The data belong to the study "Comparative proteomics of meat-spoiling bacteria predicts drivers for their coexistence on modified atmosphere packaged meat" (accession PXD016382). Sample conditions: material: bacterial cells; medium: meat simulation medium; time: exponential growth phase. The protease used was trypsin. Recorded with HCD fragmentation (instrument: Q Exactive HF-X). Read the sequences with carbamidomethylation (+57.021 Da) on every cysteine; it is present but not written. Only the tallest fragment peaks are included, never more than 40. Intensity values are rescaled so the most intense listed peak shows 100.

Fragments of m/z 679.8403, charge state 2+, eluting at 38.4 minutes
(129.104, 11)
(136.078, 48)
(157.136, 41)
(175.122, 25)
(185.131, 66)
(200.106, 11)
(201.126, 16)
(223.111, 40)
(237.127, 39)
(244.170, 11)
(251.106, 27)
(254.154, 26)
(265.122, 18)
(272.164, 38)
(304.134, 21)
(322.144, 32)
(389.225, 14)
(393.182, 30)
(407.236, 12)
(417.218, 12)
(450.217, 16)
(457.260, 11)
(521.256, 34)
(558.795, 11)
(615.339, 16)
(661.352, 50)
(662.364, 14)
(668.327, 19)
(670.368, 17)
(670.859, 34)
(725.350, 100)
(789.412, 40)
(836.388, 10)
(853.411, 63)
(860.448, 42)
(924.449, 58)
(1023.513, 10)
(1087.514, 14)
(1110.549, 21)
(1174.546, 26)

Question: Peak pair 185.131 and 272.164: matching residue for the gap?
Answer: Delta = 87.033; match: serine (S) (residue mass 87.032).

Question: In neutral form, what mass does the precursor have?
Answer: Multiplying (m/z − 1.00728) by 2 gives a neutral mass of 1357.666 Da.

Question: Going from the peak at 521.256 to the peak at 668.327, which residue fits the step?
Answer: Gap: 147.071 | Match: phenylalanine (F) | Residue mass: 147.068

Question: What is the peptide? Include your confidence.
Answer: IASYAQGFAQM(ox)R
Reliability: 99%
Lower-ranked matches: none

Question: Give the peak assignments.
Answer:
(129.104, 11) unassigned
(136.078, 48) imm(Y)
(157.136, 41) a2
(175.122, 25) y1
(185.131, 66) b2
(200.106, 11) internal AQ
(201.126, 16) unassigned
(223.111, 40) internal SY-CO
(237.127, 39) unassigned
(244.170, 11) a3
(251.106, 27) internal SY
(254.154, 26) b3-H2O
(265.122, 18) unassigned
(272.164, 38) b3
(304.134, 21) internal ASY-H2O
(322.144, 32) internal ASY
(389.225, 14) unassigned
(393.182, 30) internal ASYA
(407.236, 12) unassigned
(417.218, 12) b4-H2O
(450.217, 16) y3
(457.260, 11) y4-CH4SO
(521.256, 34) y4
(558.795, 11) unassigned
(615.339, 16) unassigned
(661.352, 50) y6-CH4SO
(662.364, 14) unassigned
(668.327, 19) y5
(670.368, 17) unassigned
(670.859, 34) unassigned
(725.350, 100) y6
(789.412, 40) y7-CH4SO
(836.388, 10) y7-NH3
(853.411, 63) y7
(860.448, 42) y8-CH4SO
(924.449, 58) y8
(1023.513, 10) y9-CH4SO
(1087.514, 14) y9
(1110.549, 21) y10-CH4SO
(1174.546, 26) y10

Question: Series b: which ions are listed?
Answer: b2 and b3.

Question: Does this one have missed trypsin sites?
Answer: No missed sites.